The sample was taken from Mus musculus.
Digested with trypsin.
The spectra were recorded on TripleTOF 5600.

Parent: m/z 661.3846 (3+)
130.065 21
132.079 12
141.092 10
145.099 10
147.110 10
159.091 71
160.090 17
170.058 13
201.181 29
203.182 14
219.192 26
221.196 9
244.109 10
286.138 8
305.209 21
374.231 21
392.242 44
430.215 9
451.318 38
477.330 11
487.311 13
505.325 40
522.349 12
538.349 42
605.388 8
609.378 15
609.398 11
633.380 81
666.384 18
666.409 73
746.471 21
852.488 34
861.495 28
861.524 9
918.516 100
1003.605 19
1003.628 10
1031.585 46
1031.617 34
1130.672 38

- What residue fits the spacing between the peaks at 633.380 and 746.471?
  A residue mass of 113.084, that of leucine or isoleucine (L/I), matches the observed gap of 113.091.

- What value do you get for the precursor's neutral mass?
  With 1.00728 as the proton mass, (m/z − 1.00728) × 3 = 1981.132 Da.

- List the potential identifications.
  (itraq8)-SIQLDGLVWGASK(itraq8)
Posterior probability: 0.99
Next best: none found

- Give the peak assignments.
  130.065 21 none
132.079 12 none
141.092 10 none
145.099 10 none
147.110 10 none
159.091 71 W immonium
160.090 17 none
170.058 13 none
201.181 29 none
203.182 14 none
219.192 26 none
221.196 9 none
244.109 10 internal WG
286.138 8 internal LDG
305.209 21 none
374.231 21 none
392.242 44 b_1+
430.215 9 none
451.318 38 y_1+
477.330 11 a_2+
487.311 13 b_2-H2O+
505.325 40 b_2+
522.349 12 none
538.349 42 y_2+
605.388 8 a_3+
609.378 15 y_3+
609.398 11 none
633.380 81 b_3+
666.384 18 y_10-H2O++
666.409 73 y_4+
746.471 21 b_4+
852.488 34 y_5+
861.495 28 b_5+
861.524 9 none
918.516 100 b_6+
1003.605 19 none
1003.628 10 none
1031.585 46 none
1031.617 34 none
1130.672 38 b_8+

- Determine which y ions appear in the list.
  y1, y2, y3, y4 and y5.

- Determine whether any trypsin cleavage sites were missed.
  No missed cleavages.

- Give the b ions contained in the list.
  b1, b2, b3, b4, b5, b6 and b8.

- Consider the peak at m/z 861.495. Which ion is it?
  The ion b_5+ accounts for m/z 861.495: the first 5 residues (SIQLD), charge 1+.